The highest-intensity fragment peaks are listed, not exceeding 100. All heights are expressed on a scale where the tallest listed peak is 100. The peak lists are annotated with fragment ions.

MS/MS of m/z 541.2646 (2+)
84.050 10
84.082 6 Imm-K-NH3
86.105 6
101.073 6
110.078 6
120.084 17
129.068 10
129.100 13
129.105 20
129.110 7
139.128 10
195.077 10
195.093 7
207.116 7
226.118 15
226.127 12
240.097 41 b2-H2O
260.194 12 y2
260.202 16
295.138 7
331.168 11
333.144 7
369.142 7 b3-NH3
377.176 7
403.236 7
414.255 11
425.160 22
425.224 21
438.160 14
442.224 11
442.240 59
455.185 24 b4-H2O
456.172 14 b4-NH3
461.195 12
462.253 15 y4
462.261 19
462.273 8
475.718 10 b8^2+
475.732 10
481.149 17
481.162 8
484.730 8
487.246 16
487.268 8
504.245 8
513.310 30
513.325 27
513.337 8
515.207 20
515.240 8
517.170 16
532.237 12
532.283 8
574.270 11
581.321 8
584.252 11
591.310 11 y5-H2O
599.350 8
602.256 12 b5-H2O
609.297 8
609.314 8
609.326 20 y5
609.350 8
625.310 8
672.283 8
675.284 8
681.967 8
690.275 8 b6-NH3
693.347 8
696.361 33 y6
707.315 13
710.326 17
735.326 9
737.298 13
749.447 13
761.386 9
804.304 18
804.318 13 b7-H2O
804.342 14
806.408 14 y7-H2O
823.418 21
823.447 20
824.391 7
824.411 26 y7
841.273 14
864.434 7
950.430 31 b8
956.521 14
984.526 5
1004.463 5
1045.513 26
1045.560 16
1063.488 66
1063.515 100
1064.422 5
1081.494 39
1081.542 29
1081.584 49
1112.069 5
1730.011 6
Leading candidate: QEQSFSDKL - 0.99
Formula: C46H72N12O18
Precursor error: +5.4 ppm
Explained intensity: 19%
Bonds covered: 6 of 8
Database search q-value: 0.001
From protein: Transmembrane protein 131-like (TMEM131L, A2VDJ0)
Position in protein: 77-85
Order not fixed by the main ion series: Q1-E2, S6-D7

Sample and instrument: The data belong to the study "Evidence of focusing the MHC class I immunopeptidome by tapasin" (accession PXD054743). This sample is of Homo sapiens origin. Sample details: strain: LCL 721.220; material: B-lymphoblast cell line; genotype: HLA-B*44:05 with tapasin; extract: MHC class I immunoaffinity purified peptides, acid eluted; fraction: 2. Protease digestion: not performed. Acquisition was done on TripleTOF 5600.